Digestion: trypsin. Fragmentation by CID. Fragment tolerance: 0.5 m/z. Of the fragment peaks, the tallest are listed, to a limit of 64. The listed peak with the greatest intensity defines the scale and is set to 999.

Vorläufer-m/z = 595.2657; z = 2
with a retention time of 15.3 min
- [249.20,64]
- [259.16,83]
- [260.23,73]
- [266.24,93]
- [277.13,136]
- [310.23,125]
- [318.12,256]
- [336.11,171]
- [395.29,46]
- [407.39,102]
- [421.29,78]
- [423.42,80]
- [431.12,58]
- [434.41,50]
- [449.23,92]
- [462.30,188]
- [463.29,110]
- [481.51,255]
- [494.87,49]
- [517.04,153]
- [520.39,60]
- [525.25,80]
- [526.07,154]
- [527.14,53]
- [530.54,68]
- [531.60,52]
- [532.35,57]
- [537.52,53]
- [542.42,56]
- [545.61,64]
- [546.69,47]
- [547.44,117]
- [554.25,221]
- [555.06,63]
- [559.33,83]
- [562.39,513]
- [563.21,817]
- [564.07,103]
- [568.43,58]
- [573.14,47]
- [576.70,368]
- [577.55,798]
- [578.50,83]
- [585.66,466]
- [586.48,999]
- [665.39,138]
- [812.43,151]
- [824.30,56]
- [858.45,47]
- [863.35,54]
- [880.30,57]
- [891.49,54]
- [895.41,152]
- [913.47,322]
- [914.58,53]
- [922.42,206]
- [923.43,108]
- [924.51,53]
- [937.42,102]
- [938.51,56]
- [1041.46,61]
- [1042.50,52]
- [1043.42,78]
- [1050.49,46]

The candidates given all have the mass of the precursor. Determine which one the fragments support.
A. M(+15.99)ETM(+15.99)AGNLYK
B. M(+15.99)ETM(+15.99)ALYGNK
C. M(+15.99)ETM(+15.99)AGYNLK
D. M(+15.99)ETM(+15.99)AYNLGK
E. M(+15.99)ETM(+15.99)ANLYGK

The answer is A. Compare the matched b and y ions: 11 for A, 9 for B, 9 for C, 8 for D and 7 for E.

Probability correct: 0.99
Peak identities: 249.20 [a2], 259.16 [b2-H2O], 277.13 [b2], 310.23 [y2], 423.42 [y3], 520.39 [y4-NH3], 525.25 [b4], 586.48 [precursor-H2O²⁺], 665.39 [y6], 812.43 [y7], 863.35 [b8-NH3], 880.30 [b8], 895.41 [y8-H2O], 913.47 [y8], 914.58 [y8 M+1], 1043.42 [b9]